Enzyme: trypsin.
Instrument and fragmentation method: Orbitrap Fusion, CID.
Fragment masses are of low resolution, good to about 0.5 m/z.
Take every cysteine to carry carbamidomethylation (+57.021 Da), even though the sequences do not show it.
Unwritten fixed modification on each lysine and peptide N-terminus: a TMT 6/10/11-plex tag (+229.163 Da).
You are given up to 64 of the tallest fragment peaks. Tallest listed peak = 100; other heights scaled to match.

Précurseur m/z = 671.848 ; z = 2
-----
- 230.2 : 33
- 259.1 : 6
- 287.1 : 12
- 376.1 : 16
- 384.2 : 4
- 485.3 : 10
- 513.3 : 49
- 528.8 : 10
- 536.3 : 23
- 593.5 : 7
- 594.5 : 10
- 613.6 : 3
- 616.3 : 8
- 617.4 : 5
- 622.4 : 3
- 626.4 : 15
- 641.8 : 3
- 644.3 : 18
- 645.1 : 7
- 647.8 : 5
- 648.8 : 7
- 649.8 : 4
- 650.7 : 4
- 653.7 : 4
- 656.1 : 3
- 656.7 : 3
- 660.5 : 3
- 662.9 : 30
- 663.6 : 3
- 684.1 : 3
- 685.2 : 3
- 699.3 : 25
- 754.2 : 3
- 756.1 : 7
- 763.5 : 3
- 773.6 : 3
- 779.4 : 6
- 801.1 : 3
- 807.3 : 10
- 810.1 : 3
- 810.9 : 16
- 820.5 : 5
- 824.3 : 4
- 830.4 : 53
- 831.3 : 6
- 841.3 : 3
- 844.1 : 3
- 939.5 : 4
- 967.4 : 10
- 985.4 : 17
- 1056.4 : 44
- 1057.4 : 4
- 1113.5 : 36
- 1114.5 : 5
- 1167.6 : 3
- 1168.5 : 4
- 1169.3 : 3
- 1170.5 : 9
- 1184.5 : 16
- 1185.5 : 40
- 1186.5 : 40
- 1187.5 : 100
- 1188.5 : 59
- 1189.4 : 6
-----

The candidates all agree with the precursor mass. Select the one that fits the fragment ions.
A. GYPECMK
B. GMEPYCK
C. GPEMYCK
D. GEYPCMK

Selected: C, GPEMYCK.

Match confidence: secure, 99%
Fragment annotation:
830.4 → y4
513.3 → b3
1056.4 → y6
662.9 → p-H2O^2
699.3 → y3
536.3 → y2
644.3 → b4
376.1 → y1
626.4 → b4-H2O
287.1 → b1
528.8 → y6^2
807.3 → b5
967.4 → b6
485.3 → a3
616.3 → a4
645.1 → b4 isotope
779.4 → a5
259.1 → a1
831.3 → y4 isotope
1057.4 → y6 isotope
384.2 → b2